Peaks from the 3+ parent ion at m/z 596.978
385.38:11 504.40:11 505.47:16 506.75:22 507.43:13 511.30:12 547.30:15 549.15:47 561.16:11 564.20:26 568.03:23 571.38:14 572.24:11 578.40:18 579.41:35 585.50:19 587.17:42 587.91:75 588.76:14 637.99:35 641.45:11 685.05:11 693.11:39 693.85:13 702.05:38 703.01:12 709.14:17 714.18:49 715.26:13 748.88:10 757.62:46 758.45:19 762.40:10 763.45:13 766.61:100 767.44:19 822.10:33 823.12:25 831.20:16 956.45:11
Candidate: SGIEQFDKDQLRPQK (confidence 99%)
Mods: none; Formula: C77H125N23O26; Calculated monoisotopic mass: 1787.9166 Da; Bond coverage: 9 of 14
Fragment ions:
- 385.38: y6 2+
- 506.75: y8 2+
- 549.15: y13 3+
- 564.20: y9 2+
- 637.99: y10 2+
- 641.45: y5
- 702.05: y11 2+
- 757.62: b13 2+ or y12-H2O 2+
- 766.61: y12 2+
- 822.10: b14 2+

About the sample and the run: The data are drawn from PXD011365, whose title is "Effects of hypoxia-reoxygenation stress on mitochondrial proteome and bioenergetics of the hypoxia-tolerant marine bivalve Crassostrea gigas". The sample analysed here came from Magallana gigas. The sample: material: gill mitochondria; extract: phosphoprotein-enriched mitochondrial proteins. Digestion: trypsin. MS2 resolution: low (0.5 m/z tolerance).